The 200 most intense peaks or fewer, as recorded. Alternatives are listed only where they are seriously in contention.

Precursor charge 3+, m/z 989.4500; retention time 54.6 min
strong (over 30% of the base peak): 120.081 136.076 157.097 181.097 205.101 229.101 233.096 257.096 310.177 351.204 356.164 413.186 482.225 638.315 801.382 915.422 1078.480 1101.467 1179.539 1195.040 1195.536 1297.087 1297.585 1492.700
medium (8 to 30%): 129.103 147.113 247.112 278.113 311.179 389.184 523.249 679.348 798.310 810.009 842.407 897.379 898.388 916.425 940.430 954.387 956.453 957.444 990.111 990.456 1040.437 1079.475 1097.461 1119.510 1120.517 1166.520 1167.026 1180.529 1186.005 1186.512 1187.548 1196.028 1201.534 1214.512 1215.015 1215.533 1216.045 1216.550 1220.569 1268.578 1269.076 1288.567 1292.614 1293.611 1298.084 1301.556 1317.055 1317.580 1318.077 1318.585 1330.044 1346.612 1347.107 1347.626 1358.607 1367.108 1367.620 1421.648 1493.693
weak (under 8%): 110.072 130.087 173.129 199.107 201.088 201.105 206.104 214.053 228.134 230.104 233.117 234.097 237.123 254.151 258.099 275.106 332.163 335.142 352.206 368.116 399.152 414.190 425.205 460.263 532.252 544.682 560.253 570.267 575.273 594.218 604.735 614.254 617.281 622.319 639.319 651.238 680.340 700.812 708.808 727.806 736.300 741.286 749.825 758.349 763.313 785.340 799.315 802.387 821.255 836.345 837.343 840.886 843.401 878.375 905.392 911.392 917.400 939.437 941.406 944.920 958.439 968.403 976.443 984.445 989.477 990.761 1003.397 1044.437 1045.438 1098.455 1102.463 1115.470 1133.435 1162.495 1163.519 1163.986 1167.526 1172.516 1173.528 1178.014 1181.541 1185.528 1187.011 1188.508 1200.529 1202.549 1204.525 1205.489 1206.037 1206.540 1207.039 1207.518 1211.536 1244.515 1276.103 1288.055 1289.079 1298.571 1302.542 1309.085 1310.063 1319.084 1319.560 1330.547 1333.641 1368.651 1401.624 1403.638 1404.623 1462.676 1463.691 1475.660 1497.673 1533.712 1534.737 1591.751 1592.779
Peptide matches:
- (ac)-TMVGFGPEDDHFVAELTYNYGVGDYK (very strong)
PTMs: acetylation on the N-terminus; Chemical formula: C135H188N30O44S; Calculated monoisotopic mass: 2965.3116 Da; Intensity explained: 45%; Source protein: Glyoxalase domain-containing protein 4 (GLOD4, Q9HC38); Residues: 71-96; Species: Homo sapiens; Neutral mass: 2965.328 Da
Labelled peaks:
imm. H	110.07
imm. F	120.08
y1-H2O+	129.10
y1-NH3+	130.09
imm. Y	136.08
y1+	147.11
int. VG	157.10
int. AE	201.09
a2+	247.11
b2-H2O+	257.10
b2-H2O+ isotope	258.10
b2+	275.11
int. YN	278.11
y2+	310.18
y2+ isotope	311.18
b3-H2O+	356.16
int. GPED	399.15
b4-H2O+	413.19
b4-H2O+ isotope	414.19
y3+	425.21
y4+	482.23
b5-H2O+	560.25
int. PEDDH	594.22
b6-H2O+	617.28
y6+	638.32
y6+ isotope	639.32
int. PEDDHF	741.29
y7+	801.38
y7+ isotope	802.39
y8-NH3+	898.39
y8+	915.42
y8+ isotope	916.43
b17++	944.92
y9+	1078.48
y9+ isotope	1079.48
y10-NH3+	1162.50
y20++	1166.52
y20++ isotope	1167.03
y20++ 2nd isotope	1167.53
y10+	1179.54
y21++	1195.04
y21++ isotope	1195.54
y21++ 2nd isotope	1196.03
y22++	1268.58
y22++ isotope	1269.08
y23-NH3++	1288.57
y23-NH3++ isotope	1289.08
y11+	1292.61
y11+ isotope	1293.61
y23++	1297.09
y23++ isotope	1297.59
y23++ 2nd isotope	1298.08
y24++	1346.61
y24++ isotope	1347.11
b25-H2O++	1401.62
y12-H2O+	1403.64
y12-NH3+	1404.62
y12+	1421.65
y13-NH3+	1475.66
y13+	1492.70
y13+ isotope	1493.69
y14+	1591.75

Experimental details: Sampled organism(s): Homo sapiens. The peptides come from proteins digested with trypsin. The data were collected using HCD fragmentation.